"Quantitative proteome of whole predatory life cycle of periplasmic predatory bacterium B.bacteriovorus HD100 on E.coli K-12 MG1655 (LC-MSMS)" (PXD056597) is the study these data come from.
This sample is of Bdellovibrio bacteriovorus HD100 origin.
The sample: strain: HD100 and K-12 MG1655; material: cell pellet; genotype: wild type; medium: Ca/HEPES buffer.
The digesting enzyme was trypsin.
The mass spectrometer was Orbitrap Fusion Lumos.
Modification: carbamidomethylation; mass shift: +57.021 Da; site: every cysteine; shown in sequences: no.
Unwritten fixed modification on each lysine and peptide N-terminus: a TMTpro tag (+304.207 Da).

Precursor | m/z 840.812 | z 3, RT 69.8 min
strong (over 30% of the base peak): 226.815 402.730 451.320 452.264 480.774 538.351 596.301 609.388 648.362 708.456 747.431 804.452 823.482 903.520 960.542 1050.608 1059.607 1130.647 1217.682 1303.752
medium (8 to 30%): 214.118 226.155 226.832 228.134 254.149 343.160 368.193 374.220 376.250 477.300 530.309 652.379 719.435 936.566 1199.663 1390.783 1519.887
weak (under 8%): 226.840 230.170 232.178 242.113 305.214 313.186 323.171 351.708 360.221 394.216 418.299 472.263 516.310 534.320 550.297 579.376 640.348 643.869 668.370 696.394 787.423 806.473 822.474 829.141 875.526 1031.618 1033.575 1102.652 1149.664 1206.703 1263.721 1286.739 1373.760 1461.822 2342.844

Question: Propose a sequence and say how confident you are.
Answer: ATGNVGVGVASPGVNLDVASK
Probability correct: 99%
Next best: -

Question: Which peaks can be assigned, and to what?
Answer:
451.320: y1
538.351: y2
609.388: y3
708.456: y4
823.482: y5
936.566: y6
1050.608: y7
1206.703: y9
1303.752: y10
652.379: y10(2+)
1390.783: y11
1461.822: y12
376.250: b1
477.300: b2
534.320: b3
648.362: b4
747.431: b5
804.452: b6
903.520: b7
960.542: b8
1059.607: b9
1130.647: b10
1217.682: b11
1033.575: y7-NH3
643.869: y10-NH3(2+)
1373.760: y11-NH3
516.310: b3-H2O
787.423: b6-NH3
1199.663: b11-H2O
719.435: a5
875.526: a7
1031.618: a9
1102.652: a10
214.118: internal NV
228.134: internal NL
242.113: internal SPG
254.149: internal PGV
313.186: internal VGVG
343.160: internal NLD
368.193: internal PGVN
596.301: internal PGVNLD
305.214: whole tag

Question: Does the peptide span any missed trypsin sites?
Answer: It has none.

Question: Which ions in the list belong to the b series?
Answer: b1, b2, b3, b4, b5, b6, b7, b8, b9, b10 and b11.